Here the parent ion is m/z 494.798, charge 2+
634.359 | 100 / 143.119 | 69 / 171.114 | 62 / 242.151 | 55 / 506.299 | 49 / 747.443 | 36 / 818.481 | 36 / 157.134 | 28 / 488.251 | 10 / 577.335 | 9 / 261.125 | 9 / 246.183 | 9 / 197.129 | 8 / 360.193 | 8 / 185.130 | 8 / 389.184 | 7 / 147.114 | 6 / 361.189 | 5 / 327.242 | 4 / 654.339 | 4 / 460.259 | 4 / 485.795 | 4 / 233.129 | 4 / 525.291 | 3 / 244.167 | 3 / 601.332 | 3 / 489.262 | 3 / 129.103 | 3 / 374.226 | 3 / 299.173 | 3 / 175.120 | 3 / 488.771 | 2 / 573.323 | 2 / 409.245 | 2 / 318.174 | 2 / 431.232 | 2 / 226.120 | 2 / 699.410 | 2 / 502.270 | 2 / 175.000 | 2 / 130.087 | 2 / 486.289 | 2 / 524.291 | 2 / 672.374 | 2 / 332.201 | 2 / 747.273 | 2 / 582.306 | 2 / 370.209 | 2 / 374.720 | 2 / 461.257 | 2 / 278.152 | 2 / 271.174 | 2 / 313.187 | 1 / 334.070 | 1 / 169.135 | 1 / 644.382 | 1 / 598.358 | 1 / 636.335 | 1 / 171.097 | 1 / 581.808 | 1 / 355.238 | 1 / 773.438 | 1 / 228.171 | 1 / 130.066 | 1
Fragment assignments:
  129.103 y(1)-H2O
  130.087 y(1)-NH3
  143.119 a(2)
  147.114 y(1)
  157.134 int LA-CO
  171.114 b(2)
  185.130 int LA
  226.120 int GAP
  228.171 y(2)-H2O
  233.129 int PY-CO
  242.151 b(3)
  246.183 y(2)
  261.125 int PY
  313.187 int AIGA
  327.242 a(4)
  355.238 b(4)
  360.193 int PYV
  374.226 y(7)²⁺
  389.184 int GAPY
  409.245 y(3)
  431.232 int APYV
  485.795 parent-H2O²⁺
  486.289 parent-NH3²⁺
  506.299 y(4)
  577.335 y(5)
  634.359 y(6)
  747.443 y(7)
  818.481 y(8)
Candidate: GLAIGAPYVK (confidence 99%)
PTMs: none
Share of listed intensity explained: 85%
Bonds covered: 8 of 9
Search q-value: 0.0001
Stretches of unproven order: G1-L2

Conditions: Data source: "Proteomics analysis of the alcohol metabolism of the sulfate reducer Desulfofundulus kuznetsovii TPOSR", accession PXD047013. The sample was prepared from Desulfofundulus sp. TPOSR. Conditions of this sample: strain: TPOSR (DSM 110707); genome: GCF_011393055.1; material: cells; treatment: lactate (20 mM) as electron donor; time: mid-exponential phase. Proteins were subjected to digestion with trypsin. These are HCD spectra acquired on Orbitrap Exploris 480.